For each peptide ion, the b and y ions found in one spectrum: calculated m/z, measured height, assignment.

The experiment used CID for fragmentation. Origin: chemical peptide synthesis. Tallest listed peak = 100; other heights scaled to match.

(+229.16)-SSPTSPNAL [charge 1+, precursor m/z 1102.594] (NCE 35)
971.500;29.0 <b8>
900.462;25.0 <b7>
786.399;13.0 <y8>
699.367;22.0 <y7>
689.367;100.0 <b5>
602.335;37.0 <b4>
501.287;7.0 <b3>
414.235;13.0 <y4>
404.234;27.0 <b2>
317.202;6.0 <b1>

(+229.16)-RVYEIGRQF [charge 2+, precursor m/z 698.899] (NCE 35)
1103.652;3.1 <b7>
1011.526;34.4 <y8>
947.551;7.3 <b6>
912.457;12.5 <y7>
890.530;5.2 <b5>
777.446;63.5 <b4>
749.394;8.3 <y6>
648.403;15.6 <b3>
620.352;100.0 <y5>
616.359;58.3 <b8^2>
552.330;99.0 <b7^2>
507.267;5.2 <y4>
506.267;2.1 <y8^2>
485.340;11.5 <b2>
474.279;4.2 <b6^2>
450.246;6.2 <y3>
445.768;3.1 <b5^2>
389.226;3.1 <b4^2>
386.271;16.7 <b1>
375.201;2.1 <y6^2>
310.679;2.1 <y5^2>
294.145;2.1 <y2>

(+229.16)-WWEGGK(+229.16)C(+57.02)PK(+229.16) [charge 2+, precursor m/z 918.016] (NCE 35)
1459.756;2.0 <b8>
1419.782;68.0 <y8>
1362.703;44.0 <b7>
1233.703;44.0 <y7>
1202.672;37.0 <b6>
1104.660;100.0 <y6>
1047.639;17.0 <y5>
990.617;9.0 <y4>
845.414;8.0 <b5>
788.393;13.0 <b4>
731.371;69.0 <b3>
730.381;9.0 <b8^2>
710.395;54.0 <y8^2>
681.855;21.0 <b7^2>
633.359;28.0 <y3>
617.355;9.0 <y7^2>
602.329;31.0 <b2>
601.840;5.0 <b6^2>
552.834;41.0 <y6^2>
524.323;6.0 <y5^2>
495.812;2.0 <y4^2>
473.328;46.0 <y2>
416.250;35.0 <b1>
376.276;17.0 <y1>

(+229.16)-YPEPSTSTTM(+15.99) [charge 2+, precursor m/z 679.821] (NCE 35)
1193.589;96.9 <b9>
1092.541;75.0 <b8>
991.493;46.9 <b7>
966.408;40.6 <y9>
904.461;59.4 <b6>
803.414;25.0 <b5>
740.313;96.9 <y7>
716.382;3.1 <b4>
643.260;15.6 <y6>
619.329;100.0 <b3>
556.228;18.8 <y5>
455.181;25.0 <y4>
393.234;28.1 <b1>
368.149;15.6 <y3>
267.101;31.2 <y2>

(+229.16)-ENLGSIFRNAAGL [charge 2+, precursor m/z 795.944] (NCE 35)
1232.675;24.0 <y12>
1146.647;4.0 <b8>
1118.632;14.0 <y11>
1005.548;33.0 <y10>
990.546;21.0 <b7>
948.526;9.0 <y9>
861.494;7.0 <y8>
843.477;44.0 <b6>
748.410;44.0 <y7>
730.393;82.0 <b5>
701.886;100.0 <b11^2>
666.367;46.0 <b10^2>
643.361;20.0 <b4>
630.849;45.0 <b9^2>
616.841;7.0 <y12^2>
601.342;14.0 <y6>
586.340;22.0 <b3>
573.827;28.0 <b8^2>
559.819;4.0 <y11^2>
474.767;3.0 <y9^2>
473.256;25.0 <b2>
445.241;6.0 <y5>
359.213;18.0 <b1>
331.198;9.0 <y4>
301.174;1.0 <y6^2>

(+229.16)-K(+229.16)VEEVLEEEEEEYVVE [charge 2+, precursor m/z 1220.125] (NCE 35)
1930.990;1.0 <b12>
1801.947;1.0 <b11>
1672.905;2.0 <b10>
1543.862;2.0 <b9>
1414.819;4.0 <b8>
1285.777;4.0 <b7>
1156.734;5.0 <b6>
1146.599;14.0 <b15^2>
1097.064;38.0 <b14^2>
1047.530;100.0 <b13^2>
1043.650;4.0 <b5>
1025.431;1.0 <y8>
965.999;92.0 <b12^2>
944.582;3.0 <b4>
901.477;15.0 <b11^2>
836.956;12.0 <b10^2>
815.539;2.0 <b3>
772.435;5.0 <b9^2>
707.913;5.0 <b8^2>
587.428;2.0 <b1>

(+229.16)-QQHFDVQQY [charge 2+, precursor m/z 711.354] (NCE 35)
1112.569;39.0 <b7>
984.510;54.0 <b6>
936.421;4.0 <y7>
885.442;25.0 <b5>
799.362;3.0 <y6>
770.415;20.0 <b4>
652.294;2.0 <y5>
623.346;20.0 <b3>
620.817;100.0 <b8^2>
556.788;81.0 <b7^2>
537.267;2.0 <y4>
492.759;28.0 <b6^2>
486.287;7.0 <b2>
443.224;30.0 <b5^2>
438.198;5.0 <y3>
385.711;4.0 <b4^2>
358.229;3.0 <b1>
310.140;7.0 <y2>

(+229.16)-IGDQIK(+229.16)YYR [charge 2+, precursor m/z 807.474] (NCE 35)
1439.830;24.0 <b8>
1276.767;4.0 <b7>
1271.695;30.0 <y8>
1214.673;4.0 <y7>
1113.703;7.0 <b6>
1099.646;91.0 <y6>
971.588;9.0 <y5>
858.503;11.0 <y4>
756.445;17.0 <b5>
720.419;21.0 <b8^2>
643.361;6.0 <b4>
638.887;8.0 <b7^2>
636.351;10.0 <y8^2>
607.840;6.0 <y7^2>
557.355;7.0 <b6^2>
550.327;71.0 <y6^2>
515.303;100.0 <b3>
501.246;7.0 <y3>
429.755;1.0 <y4^2>
400.276;6.0 <b2>
343.254;11.0 <b1>
338.182;1.0 <y2>

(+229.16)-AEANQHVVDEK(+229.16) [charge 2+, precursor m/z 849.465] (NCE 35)
1397.722;5.0 <y10>
1322.654;13.0 <b10>
1268.680;12.0 <y9>
1197.642;10.0 <y8>
1193.611;81.0 <b9>
1083.600;4.0 <y7>
1078.584;20.0 <b8>
979.516;36.0 <b7>
955.541;31.0 <y6>
880.447;32.0 <b6>
818.482;32.0 <y5>
743.389;29.0 <b5>
719.414;42.0 <y4>
699.365;5.0 <y10^2>
661.831;1.0 <b10^2>
634.843;3.0 <y9^2>
620.345;29.0 <y3>
615.330;21.0 <b4>
599.325;2.0 <y8^2>
597.309;2.0 <b9^2>
505.318;100.0 <y2>
501.287;10.0 <b3>
490.262;2.0 <b7^2>
478.274;1.0 <y6^2>
440.727;2.0 <b6^2>
430.250;21.0 <b2>
376.276;25.0 <y1>
301.207;8.0 <b1>

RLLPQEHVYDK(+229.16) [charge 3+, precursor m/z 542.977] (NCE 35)
890.493;2.0 <y5>
874.489;13.0 <b7>
753.434;27.0 <y4>
737.430;33.0 <b6>
735.911;16.0 <y10^2>
679.369;3.0 <y9^2>
654.366;100.0 <y3>
626.328;14.0 <b10^2>
622.827;14.0 <y8^2>
608.388;8.0 <b5>
574.301;3.0 <y7^2>
568.814;10.0 <b9^2>
510.272;9.0 <y6^2>
491.303;28.0 <y2>
487.283;74.0 <b8^2>
480.329;3.0 <b4>
445.750;13.0 <y5^2>
437.748;91.0 <b7^2>
383.277;11.0 <b3>
377.221;11.0 <y4^2>
376.276;38.0 <y1>
270.192;1.0 <b2>

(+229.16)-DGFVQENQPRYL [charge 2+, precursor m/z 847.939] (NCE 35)
1350.680;82.0 <y11>
1293.659;10.0 <y10>
1244.611;3.0 <b9>
1147.558;100.0 <b8>
1146.590;36.0 <y9>
1047.522;42.0 <y8>
1019.500;31.0 <b7>
919.463;24.0 <y7>
905.457;59.0 <b6>
790.421;82.0 <y6>
782.391;20.0 <b11^2>
776.414;41.0 <b5>
700.860;75.0 <b10^2>
676.378;14.0 <y5>
675.844;1.0 <y11^2>
648.355;43.0 <b4>
647.333;2.0 <y10^2>
573.799;4.0 <y9^2>
549.287;62.0 <b3>
548.319;49.0 <y4>
451.266;3.0 <y3>
402.219;12.0 <b2>
345.197;45.0 <b1>
295.165;2.0 <y2>

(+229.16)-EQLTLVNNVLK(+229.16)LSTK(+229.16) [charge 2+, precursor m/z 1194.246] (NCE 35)
1911.168;11.0 <b13>
1901.220;14.0 <y13>
1824.136;36.0 <b12>
1788.136;34.0 <y12>
1711.052;48.0 <b11>
1687.088;32.0 <y11>
1574.004;62.0 <y10>
1474.936;100.0 <y9>
1360.893;29.0 <y8>
1353.794;25.0 <b10>
1246.850;22.0 <y7>
1240.710;32.0 <b9>
1147.781;52.0 <y6>
1141.641;25.0 <b8>
1034.697;44.0 <y5>
1027.599;27.0 <b7>
1015.143;26.0 <y14^2>
1006.611;20.0 <b14^2>
956.088;15.0 <b13^2>
951.114;8.0 <y13^2>
913.556;64.0 <b6>
912.572;30.0 <b12^2>
894.572;12.0 <y12^2>
856.030;18.0 <b11^2>
844.048;8.0 <y11^2>
814.487;52.0 <b5>
787.506;9.0 <y10^2>
737.971;8.0 <y9^2>
701.403;44.0 <b4>
680.950;3.0 <y8^2>
677.440;30.0 <y4>
623.929;1.0 <y7^2>
600.355;23.0 <b3>
564.355;31.0 <y3>
487.271;29.0 <b2>
477.323;8.0 <y2>
376.276;14.0 <y1>
359.213;6.0 <b1>

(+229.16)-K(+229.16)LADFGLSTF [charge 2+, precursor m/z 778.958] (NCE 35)
1290.782;5.0 <b8>
1203.750;18.0 <b7>
1090.666;9.0 <b6>
1033.645;9.0 <b5>
970.488;1.0 <y9>
886.576;38.0 <b4>
771.549;6.0 <b3>
700.512;7.0 <b2>
696.419;52.0 <b9^2>
671.340;11.0 <y6>
645.895;97.0 <b8^2>
602.379;100.0 <b7^2>
587.428;11.0 <b1>
545.837;62.0 <b6^2>
517.326;17.0 <b5^2>
354.166;1.0 <y3>
267.134;3.0 <y2>